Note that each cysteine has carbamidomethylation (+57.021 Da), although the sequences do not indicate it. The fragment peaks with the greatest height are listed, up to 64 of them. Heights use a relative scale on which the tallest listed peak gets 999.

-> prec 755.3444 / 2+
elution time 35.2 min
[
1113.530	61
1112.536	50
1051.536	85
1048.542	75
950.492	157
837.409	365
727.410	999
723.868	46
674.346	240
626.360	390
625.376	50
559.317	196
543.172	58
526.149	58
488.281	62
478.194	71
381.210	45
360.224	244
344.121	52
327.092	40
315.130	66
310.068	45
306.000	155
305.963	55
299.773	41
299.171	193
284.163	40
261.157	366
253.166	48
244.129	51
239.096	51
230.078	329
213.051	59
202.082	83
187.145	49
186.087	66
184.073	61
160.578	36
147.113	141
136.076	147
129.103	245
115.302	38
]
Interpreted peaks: 147.113 is y1 | 261.157 is y2 | 360.224 is y3 | 488.281 is y4 | 559.317 is y5 | 674.346 is y6 | 837.409 is y7 | 950.492 is y8 | 1051.536 is y9 | 230.078 is b2 | 344.121 is b3 | 129.103 is y1-H2O | 244.129 is y2-NH3 | 213.051 is b2-NH3 | 327.092 is b3-NH3 | 543.172 is b5-NH3 | 202.082 is a2 | 299.171 is internal AQV | 315.130 is internal DAQ | 478.194 is internal YDAQ | 136.076 is imm. Y
Candidates, best first:
  NDNDTLYDAQVNK (very strong)
Chemical formula: C62H96N18O26
Calculated monoisotopic mass: 1508.6743 Da
Precursor mass error: -0.0 ppm
Explained intensity: 57%
Bonds covered: 11 of 12
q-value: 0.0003
Source protein: Cyclopropane-fatty-acyl-phospholipid synthase (cfa, Q18CS1)
Location: 141-153
Protein's organism: Clostridioides difficile

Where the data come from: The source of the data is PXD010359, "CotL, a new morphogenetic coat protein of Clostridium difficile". The material is from Clostridioides difficile 630. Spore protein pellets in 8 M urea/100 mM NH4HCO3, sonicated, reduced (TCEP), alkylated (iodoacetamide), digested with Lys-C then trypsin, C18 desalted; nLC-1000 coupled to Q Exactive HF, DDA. Sample conditions: strain: 630; material: spores; extract: total spore proteins, urea 8 M. The peptides come from proteins digested with trypsin. Spectra from Q Exactive HF, fragmentation method HCD.